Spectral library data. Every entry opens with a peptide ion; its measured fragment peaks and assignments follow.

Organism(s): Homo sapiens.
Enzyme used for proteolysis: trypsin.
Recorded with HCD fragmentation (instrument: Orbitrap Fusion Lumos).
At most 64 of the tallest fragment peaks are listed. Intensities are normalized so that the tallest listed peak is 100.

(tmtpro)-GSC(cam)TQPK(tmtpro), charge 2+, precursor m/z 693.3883
[
{1231.653, 100}
{1230.648, 64}
{548.372, 61} = y2
{839.404, 37}
{838.403, 34} = b5
{1225.633, 33}
{1229.644, 32}
{230.170, 19}
{1228.642, 11}
{811.413, 10}
{449.267, 10} = b2
{1157.609, 10}
{451.318, 10} = y1
{685.375, 9}
{1025.538, 9}
{1214.623, 8}
{1213.640, 8}
{362.235, 8} = b1
{710.345, 8} = b4
{1139.571, 8}
{305.213, 7} = intact tag
{1154.599, 7}
{388.286, 7}
{1212.644, 7}
{1082.558, 7}
{178.243, 6}
{394.253, 6}
{609.296, 6} = b3
{727.368, 6}
{881.908, 5}
{518.292, 5}
{813.848, 5}
{873.386, 5}
{294.414, 5}
{648.310, 5}
{359.463, 5}
{351.580, 4}
{303.492, 4}
{183.099, 4}
{171.777, 4}
{180.257, 4}
{152.916, 4}
{119.988, 3}
]
Conf.: 98%